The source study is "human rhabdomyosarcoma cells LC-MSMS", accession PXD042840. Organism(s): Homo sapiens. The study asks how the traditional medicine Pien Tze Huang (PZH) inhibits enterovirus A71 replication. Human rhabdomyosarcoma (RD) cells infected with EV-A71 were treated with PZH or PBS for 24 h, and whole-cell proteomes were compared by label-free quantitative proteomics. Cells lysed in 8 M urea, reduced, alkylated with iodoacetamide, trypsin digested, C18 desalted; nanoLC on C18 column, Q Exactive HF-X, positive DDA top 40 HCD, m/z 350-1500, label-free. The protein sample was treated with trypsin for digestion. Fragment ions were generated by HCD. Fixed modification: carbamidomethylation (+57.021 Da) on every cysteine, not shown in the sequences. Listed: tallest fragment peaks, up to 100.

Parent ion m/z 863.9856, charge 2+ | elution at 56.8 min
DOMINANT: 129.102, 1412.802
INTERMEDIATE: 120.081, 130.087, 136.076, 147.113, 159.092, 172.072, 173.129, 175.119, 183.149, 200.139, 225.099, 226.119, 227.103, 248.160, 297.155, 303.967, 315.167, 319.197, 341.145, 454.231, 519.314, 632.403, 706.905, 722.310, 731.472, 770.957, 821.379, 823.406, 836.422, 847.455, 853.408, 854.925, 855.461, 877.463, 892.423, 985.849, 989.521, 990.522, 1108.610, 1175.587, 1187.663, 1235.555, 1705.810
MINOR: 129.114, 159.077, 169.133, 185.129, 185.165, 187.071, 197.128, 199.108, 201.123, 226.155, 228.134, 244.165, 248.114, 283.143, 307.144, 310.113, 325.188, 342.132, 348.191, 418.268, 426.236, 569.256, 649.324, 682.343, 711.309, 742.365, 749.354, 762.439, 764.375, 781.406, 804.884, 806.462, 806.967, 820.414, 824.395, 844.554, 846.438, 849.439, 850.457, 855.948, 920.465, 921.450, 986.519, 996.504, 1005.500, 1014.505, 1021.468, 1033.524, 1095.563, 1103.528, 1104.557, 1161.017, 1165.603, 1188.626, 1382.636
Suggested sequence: DAKPEDNLLVLTVATK
Probability correct: 0.99
Molecular formula: C76H131N19O26
Share of listed intensity explained: 42%
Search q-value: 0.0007
Protein's organism: Homo sapiens
Neutral mass: 1725.957 Da
What each peak is: y1 = 147.113; y2 = 248.160; y3 = 319.197; y4 = 418.268; y5 = 519.314; y6 = 632.403; y7 = 731.472; y8 = 844.554; y13 = 1412.802; y13++ = 706.905; y14++ = 770.957; y15++ = 806.462; b2 = 187.071; b3 = 315.167; b9 = 996.504; b10 = 1095.563; y1-H2O = 129.102; y1-NH3 = 130.087; y14-NH3++ = 762.439; b3-H2O = 297.155; a2 = 159.077; prec-NH3++ = 855.461; internal PED = 342.132; internal AKPE = 426.236; internal PEDNL = 569.256; internal PEDNLL = 682.343; y15++ M+1 = 806.967